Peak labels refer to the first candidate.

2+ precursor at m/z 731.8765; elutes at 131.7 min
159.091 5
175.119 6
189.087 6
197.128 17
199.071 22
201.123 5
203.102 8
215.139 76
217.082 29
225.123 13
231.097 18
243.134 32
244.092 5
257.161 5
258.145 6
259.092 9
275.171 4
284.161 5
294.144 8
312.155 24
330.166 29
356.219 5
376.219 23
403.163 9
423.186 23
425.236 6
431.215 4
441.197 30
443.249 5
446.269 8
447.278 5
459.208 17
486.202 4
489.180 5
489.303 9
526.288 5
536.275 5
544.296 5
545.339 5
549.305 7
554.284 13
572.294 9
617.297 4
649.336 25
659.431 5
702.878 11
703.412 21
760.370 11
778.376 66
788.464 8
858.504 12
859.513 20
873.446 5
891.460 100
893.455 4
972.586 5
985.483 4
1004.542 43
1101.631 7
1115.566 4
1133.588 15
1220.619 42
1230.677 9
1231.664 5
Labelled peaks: 275.171 -> y2 | 376.219 -> y3 | 489.303 -> y4 | 649.336 -> y5 | 778.376 -> y6 | 891.460 -> y7 | 1004.542 -> y8 | 1133.588 -> y9 | 1220.619 -> y10 | 243.134 -> b2 | 330.166 -> b3 | 459.208 -> b4 | 572.294 -> b5 | 257.161 -> y2-H2O | 258.145 -> y2-NH3 | 760.370 -> y6-H2O | 873.446 -> y7-H2O | 1115.566 -> y9-H2O | 225.123 -> b2-H2O | 312.155 -> b3-H2O | 441.197 -> b4-H2O | 554.284 -> b5-H2O | 215.139 -> a2 | 431.215 -> a4 | 544.296 -> a5 | 189.087 -> int(SE-CO) | 199.071 -> int(SE-H2O) | 201.123 -> int(LS) | 217.082 -> int(SE) | 356.219 -> int(EII) | 403.163 -> int(IEC[+57.0215]) | 443.249 -> int(LSEI)
Candidate: ELSEIIEC[+57.0215]LTQK (99%)
PTMs: carbamidomethylation on C8; Formula: C62H107N15O23S; Theoretical neutral mass: 1461.7385 Da; Intensity explained: 72%; Cleavages seen: 9 of 11; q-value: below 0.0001; Protein match: 6-carboxyhexanoate--CoA ligase (bioW, O67575); Protein's organism: Aquifex aeolicus; Neutral mass: 1461.738 Da; Residues the ladder does not order: E1-L2, Q11-K12

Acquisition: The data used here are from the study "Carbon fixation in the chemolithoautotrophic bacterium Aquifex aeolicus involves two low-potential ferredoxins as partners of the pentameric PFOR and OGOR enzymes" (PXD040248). Material from Aquifex aeolicus was analysed. Conditions of this sample: strain: VF5; material: cells; medium: SME mineral medium with H2/CO2 and thiosulfate; time: late exponential phase; extract: soluble fraction. Enzyme: trypsin. The fragmentation method was HCD, and the measurements were made on Q Exactive.